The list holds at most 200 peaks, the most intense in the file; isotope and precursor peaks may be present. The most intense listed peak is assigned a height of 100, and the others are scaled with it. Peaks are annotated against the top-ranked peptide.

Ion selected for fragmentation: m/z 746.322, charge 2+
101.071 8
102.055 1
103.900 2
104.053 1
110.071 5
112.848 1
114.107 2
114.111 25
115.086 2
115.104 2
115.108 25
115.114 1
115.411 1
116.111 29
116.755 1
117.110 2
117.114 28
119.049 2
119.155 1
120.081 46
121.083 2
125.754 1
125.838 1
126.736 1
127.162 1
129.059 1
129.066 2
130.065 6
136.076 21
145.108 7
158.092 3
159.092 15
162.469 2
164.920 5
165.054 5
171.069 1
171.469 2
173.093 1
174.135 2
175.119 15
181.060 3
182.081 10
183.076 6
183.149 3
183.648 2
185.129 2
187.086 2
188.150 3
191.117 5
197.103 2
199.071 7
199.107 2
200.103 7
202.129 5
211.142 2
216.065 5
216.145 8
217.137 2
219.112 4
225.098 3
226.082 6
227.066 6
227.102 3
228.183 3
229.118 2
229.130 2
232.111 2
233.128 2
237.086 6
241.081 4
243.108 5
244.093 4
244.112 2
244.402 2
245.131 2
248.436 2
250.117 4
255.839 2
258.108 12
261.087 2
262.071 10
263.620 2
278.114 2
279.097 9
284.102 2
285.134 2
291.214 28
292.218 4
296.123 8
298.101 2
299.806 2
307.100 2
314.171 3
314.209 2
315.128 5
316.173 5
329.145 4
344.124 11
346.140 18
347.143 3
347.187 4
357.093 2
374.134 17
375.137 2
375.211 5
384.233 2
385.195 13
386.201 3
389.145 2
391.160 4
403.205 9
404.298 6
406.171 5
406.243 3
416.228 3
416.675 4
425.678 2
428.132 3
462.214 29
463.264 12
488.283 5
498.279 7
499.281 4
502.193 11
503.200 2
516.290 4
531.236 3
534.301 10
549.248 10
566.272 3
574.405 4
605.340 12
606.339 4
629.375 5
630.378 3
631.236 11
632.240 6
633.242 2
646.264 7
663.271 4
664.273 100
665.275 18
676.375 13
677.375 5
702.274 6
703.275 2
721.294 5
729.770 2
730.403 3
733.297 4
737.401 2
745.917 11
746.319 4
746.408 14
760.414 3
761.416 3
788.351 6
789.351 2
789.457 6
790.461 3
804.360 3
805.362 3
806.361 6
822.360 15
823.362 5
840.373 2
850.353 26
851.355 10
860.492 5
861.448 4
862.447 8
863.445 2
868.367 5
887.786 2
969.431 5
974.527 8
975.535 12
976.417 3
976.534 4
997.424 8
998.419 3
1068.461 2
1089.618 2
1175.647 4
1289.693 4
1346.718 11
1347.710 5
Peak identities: y1+ 182.081, y2+ 296.123, b1+ 216.145, b2+ 347.187, b3+ 462.214, b4+ 549.248, b5+ 664.273, b6+ 850.353, b7+ 997.424, b8+ 1068.461, y2-H2O+ 278.114, y2-NH3+ 279.097, y3-H2O+ 406.171, b4-H2O+ 531.236, b5-H2O+ 646.264, a1+ 188.150, a6+ 822.360, a7+ 969.431, precursor++ 746.319, internal-SDW 389.145, immonium Q 101.071, immonium M 104.053, immonium F 120.081, immonium Y 136.076, immonium W 159.092, intact tag 145.108, tag reporter 114.107, tag reporter 114.111, tag reporter 115.104, tag reporter 115.108, tag reporter 115.114, tag reporter 116.111, tag reporter 117.110, tag reporter 117.114, immonium F M+1 121.083, b5+ M+1 665.275, a6+ M+1 823.362, b6+ M+1 851.355, b7+ M+1 998.419
ID: (itraq4)-AMDSDWFAQNY (confidence 0.99)
Chemical formula: C64[13C]3H90N15[15N]O21S | Calculated monoisotopic mass: 1490.6258 Da | Protein: Trifunctional enzyme subunit beta, mitochondrial (Hadhb, Q99JY0) | Precursor neutral mass: 1490.629 Da | Residues the ladder does not order: none

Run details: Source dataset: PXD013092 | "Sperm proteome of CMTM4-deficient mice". Organism: Mus musculus. Experimental condition: material: sperm; itraq mix: Cmtm4 knockout and wild type. Peptides were generated by digestion with trypsin. Which instrument? Q Exactive.